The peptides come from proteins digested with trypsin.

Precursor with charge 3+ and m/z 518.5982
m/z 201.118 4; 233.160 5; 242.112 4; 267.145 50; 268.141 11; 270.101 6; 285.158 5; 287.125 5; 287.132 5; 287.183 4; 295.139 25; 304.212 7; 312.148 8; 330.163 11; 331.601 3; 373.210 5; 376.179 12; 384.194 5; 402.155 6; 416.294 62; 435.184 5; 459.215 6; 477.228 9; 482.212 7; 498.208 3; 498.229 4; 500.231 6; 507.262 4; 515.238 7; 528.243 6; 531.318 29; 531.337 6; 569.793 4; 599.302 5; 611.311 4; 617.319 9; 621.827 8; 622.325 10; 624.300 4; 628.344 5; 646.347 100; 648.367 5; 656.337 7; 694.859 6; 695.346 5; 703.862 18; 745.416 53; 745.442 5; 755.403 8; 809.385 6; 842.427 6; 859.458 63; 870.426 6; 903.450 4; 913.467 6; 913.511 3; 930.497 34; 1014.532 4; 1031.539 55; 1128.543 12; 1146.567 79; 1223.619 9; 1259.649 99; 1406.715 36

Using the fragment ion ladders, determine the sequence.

The 3+ precursor ion, m/z 518.5982, has neutral mass 1552.773 Da.

Reading from the C-terminal end, the y series starts at water plus a proton (19.018):
y? 416.294: +397.276 = residues left unassigned
y? 531.318: +115.024 = D
y? 646.347: +115.029 = D
y? 745.416: +99.069 = V
y? 859.458: +114.042 = N
y? 930.497: +71.039 = A
y? 1031.539: +101.042 = T
y? 1146.567: +115.028 = D
y? 1259.649: +113.082 = L/I
y? 1406.715: +147.066 = F
MH+ - last y ion: 147.07 = F

b series, reading in from the N-terminus, initial value a proton (1.007):
b2 295.139: +294.132 = perhaps F + F
b? 624.300: +329.161 = residues left unassigned
b? 809.385: +185.085 = a gap that could be A + N, or G + Q

Reading, N- to C-terminus: FFLDTANVDD{397.276} (unresolved stretches are given as masses). Mass does not tell L from I, so L stands for either.

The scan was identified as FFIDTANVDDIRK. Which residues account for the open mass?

397.276 = IRK (calculated 397.280)
Peptide mass: 1552.789 Da (calculated).

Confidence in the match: 99%
Fragment matches:
y3 +IRK	416.294
y4 +D	531.318
y5 +D	646.347
y6 +V	745.416
y6++	373.210
y7 +N	859.458
y8 +A	930.497
y9 +T	1031.539
y10 +D	1146.567
y11 +I	1259.649
y12 +F	1406.715
y12++	703.862
b2 +FF	295.139
b5 +IDT	624.300
b7 +AN	809.385
y5-H2O	628.344
y7-NH3	842.427
y8-NH3	913.467
y9-H2O++	507.262
y10-H2O	1128.543
y12-H2O++	694.859
a2	267.145
internal TAN	287.132
internal IDT	330.163
internal FIDT	477.228